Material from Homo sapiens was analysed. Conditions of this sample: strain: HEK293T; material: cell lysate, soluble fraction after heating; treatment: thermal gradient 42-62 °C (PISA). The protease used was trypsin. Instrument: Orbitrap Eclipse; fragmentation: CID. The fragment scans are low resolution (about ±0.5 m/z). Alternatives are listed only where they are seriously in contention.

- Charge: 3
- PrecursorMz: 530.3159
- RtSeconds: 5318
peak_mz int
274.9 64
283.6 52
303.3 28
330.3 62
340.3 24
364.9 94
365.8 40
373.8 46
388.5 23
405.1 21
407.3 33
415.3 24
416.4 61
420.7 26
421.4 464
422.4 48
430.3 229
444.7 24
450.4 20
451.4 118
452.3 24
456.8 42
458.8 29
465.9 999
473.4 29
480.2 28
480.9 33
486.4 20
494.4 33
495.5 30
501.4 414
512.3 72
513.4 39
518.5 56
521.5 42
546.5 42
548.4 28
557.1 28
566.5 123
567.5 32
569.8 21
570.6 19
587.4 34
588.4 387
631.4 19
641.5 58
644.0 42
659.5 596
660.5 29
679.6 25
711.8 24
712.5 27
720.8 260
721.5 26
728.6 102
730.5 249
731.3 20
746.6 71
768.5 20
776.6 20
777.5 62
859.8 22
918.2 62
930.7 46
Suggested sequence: (tmtpro)-QLLSLAAN(deam)GIQR
P(correct): 0.98
Molecular formula: C63[13C]7H122N18[15N]2O21; Monoisotopic mass: 1587.9269 Da; Matched intensity: 57%; Bond coverage: 8 of 11; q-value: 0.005; From protein: Nucleoporin p58/p45 (NUP58, Q9BVL2); Location: 292-303; Organism: Homo sapiens; Observed mass: 1587.926 Da; Stretches of unproven order: Q1-L2, L3-S4, Q11-R12
Explained peaks:
| m/z | ion |
|---|---|
| 303.3 | y2 |
| 416.4 | y3 |
| 473.4 | y4 |
| 588.4 | y5 |
| 659.5 | y6 |
| 730.5 | y7 |
| 546.5 | b2 |
| 746.6 | b4 |
| 859.8 | b5 |
| 430.3 | b5 2+ |
| 930.7 | b6 |
| 501.4 | b7 2+ |
| 728.6 | b4-H2O |
| 518.5 | a2 |
| 465.9 | y9 2+ or b6 2+ |
| 660.5 | y6 13C |
| 731.3 | y7 13C |